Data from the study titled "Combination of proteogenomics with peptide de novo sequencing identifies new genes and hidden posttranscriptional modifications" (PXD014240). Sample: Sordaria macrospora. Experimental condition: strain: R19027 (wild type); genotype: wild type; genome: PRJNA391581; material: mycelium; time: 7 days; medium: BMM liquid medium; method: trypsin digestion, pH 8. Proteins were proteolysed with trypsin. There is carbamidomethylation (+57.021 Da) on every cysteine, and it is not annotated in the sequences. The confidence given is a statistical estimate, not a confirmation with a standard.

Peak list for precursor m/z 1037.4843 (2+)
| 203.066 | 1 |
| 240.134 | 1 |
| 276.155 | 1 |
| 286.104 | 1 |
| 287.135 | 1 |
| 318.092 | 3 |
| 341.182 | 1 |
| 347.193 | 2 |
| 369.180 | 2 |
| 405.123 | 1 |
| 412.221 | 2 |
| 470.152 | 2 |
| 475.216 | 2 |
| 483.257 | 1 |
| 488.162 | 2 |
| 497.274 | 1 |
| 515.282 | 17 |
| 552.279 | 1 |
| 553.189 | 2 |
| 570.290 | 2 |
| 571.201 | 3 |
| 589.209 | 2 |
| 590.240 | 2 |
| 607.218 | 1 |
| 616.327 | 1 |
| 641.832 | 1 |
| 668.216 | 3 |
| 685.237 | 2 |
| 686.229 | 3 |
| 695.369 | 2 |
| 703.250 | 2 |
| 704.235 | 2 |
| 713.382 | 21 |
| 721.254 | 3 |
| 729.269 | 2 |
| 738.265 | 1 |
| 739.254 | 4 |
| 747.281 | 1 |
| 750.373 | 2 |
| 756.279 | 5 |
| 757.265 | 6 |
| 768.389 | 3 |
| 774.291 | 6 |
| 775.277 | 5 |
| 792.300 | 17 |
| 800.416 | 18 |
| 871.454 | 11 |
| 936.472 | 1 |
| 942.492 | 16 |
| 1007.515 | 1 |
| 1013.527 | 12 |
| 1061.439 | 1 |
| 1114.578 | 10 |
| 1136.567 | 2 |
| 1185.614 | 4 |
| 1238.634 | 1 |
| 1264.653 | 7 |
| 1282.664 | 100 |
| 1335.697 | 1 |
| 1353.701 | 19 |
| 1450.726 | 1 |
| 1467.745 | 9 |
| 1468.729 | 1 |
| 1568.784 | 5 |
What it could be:
1. SDDSTTNAPATAAASPTPAAEK (prob. 99%)
Formula: C84H136N24O37; Precursor mass error: +2.0 ppm; Matched intensity: 85%; From protein: PWWP domain-containing protein (SMACR_04341, A0A8S9A1I4); Taxon: Sordaria macrospora; Precursor neutral mass: 2072.954 Da; Residues the ladder does not order: S1-D2, P18-A19, E21-K22
Identified fragments: {"b2": 203.07, "internal-APA": 240.13, "y2": 276.16, "internal-TNA": 287.14, "b3": 318.09, "internal-APAT": 341.18, "y3": 347.19, "internal-PAAE": 369.18, "b4": 405.12, "internal-PATAA": 412.22, "internal-PATAAA": 483.26, "b5-H2O": 488.16, "y5-H2O": 497.27, "y5": 515.28, "b6-H2O": 589.21, "b6": 607.22, "y6": 616.33, "y14^2+": 641.83, "y7-H2O": 695.37, "b7-H2O": 703.25, "b7-NH3": 704.24, "y7": 713.38, "b7": 721.25, "b8-H2O": 774.29, "b8-NH3": 775.28, "b8": 792.30, "y8": 800.42, "y9": 871.45, "y10": 942.49, "y11": 1013.53, "b11": 1061.44, "y12": 1114.58, "y13": 1185.61, "y14-H2O": 1264.65, "y14": 1282.66, "y15-H2O": 1335.70, "y15": 1353.70, "y16-NH3": 1450.73, "y16": 1467.75, "y17": 1568.78}